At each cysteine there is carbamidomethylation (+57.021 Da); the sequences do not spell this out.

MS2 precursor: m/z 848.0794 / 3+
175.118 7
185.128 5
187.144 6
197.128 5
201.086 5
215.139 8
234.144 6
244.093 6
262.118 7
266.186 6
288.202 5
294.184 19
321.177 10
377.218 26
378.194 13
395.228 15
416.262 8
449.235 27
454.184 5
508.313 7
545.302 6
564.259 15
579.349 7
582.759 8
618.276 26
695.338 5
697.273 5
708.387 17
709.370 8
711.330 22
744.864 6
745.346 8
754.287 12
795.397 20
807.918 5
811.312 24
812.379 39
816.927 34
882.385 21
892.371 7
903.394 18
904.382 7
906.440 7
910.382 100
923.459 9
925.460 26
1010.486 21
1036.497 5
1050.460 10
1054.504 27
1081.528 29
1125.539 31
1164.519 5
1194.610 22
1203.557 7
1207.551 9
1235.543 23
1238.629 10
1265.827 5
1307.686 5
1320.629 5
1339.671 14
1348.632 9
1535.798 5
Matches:
- RWGTDESAFNAILASQSYEQLR (0.99)
PTMs: none; Elemental formula: C111H168N32O37; Calculated mass: 2541.2248 Da; Mass error: -3.3 ppm; Residues whose order the peaks leave open: R1-A8, S17-Y18
Marked peaks: 175.118 -> y1, 288.202 -> y2, 416.262 -> y3, 545.302 -> y4, 582.759 -> b10^2, 618.276 -> b11^2, 795.397 -> y6, 903.394 -> b8, 906.440 -> y7-NH3, 923.459 -> y7, 1010.486 -> y8, 1050.460 -> b9, 1081.528 -> y9, 1164.519 -> b10, 1194.610 -> y10, 1207.551 -> a11, 1235.543 -> b11, 1307.686 -> y11, 1320.629 -> a12, 1348.632 -> b12

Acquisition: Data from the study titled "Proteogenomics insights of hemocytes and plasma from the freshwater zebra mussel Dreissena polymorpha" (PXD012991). The sample under study is from Dreissena polymorpha. For digestion, trypsin was used. What were the spectra measured on? Q Exactive.